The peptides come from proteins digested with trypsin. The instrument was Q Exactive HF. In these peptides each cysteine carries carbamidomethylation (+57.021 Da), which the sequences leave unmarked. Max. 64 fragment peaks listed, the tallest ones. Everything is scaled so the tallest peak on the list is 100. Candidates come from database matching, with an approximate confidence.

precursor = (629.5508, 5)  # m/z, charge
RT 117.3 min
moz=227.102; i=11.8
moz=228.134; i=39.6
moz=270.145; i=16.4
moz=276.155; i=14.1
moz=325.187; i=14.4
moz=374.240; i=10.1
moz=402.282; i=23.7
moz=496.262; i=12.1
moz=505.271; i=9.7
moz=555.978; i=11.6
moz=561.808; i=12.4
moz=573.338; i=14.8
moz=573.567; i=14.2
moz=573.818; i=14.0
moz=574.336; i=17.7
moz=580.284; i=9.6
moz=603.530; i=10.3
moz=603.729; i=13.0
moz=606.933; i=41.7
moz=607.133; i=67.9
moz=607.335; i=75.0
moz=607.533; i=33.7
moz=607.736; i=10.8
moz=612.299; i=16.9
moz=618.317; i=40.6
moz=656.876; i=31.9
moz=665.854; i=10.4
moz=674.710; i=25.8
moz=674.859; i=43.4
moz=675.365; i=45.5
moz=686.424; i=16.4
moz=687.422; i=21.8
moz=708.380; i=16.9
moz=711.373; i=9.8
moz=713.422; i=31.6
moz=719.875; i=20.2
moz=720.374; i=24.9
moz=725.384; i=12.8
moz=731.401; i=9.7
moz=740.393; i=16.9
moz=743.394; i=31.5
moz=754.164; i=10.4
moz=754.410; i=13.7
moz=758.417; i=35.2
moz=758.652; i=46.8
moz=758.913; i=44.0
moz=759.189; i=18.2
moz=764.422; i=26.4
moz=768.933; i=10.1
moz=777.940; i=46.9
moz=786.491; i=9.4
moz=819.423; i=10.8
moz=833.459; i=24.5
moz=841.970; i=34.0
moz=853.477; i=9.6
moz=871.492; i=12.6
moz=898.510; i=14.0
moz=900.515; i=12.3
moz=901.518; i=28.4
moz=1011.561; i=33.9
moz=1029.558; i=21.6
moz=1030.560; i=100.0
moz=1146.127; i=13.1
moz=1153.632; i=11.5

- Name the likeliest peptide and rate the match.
  IPGGLSEAKPATPEIQEIVDKVKPQLEEK
Confidence in the match: 99%

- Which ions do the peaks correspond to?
  276.155 y2; 743.394 y6; 871.492 y7; 607.335 y10 2+; 656.876 y11 2+; 713.422 y12 2+; 777.940 y13 2+; 841.970 y14 2+; 898.510 y15 2+; 1011.561 y17 2+; 674.710 y17 3+; 1146.127 y20 2+; 764.422 y20 3+; 606.933 y28 5+; 325.187 b4; 725.384 b8; 853.477 b9; 561.808 b12 2+; 674.859 b14 2+; 731.401 b15 2+; 758.417 b22 3+; 833.459 b24 3+; 768.933 y13-H2O 2+; 665.854 b14-H2O 2+; 270.145 int(PAT); 607.133 y28 5+ isotope; 675.365 b14 2+ isotope
Further peaks fit a co-eluting peptide: NIEDVIAQGIGK [z=2] - 228.134 b2; 374.240 y4; 573.338 y6; 686.424 y7; 900.515 y9; 1029.558 y10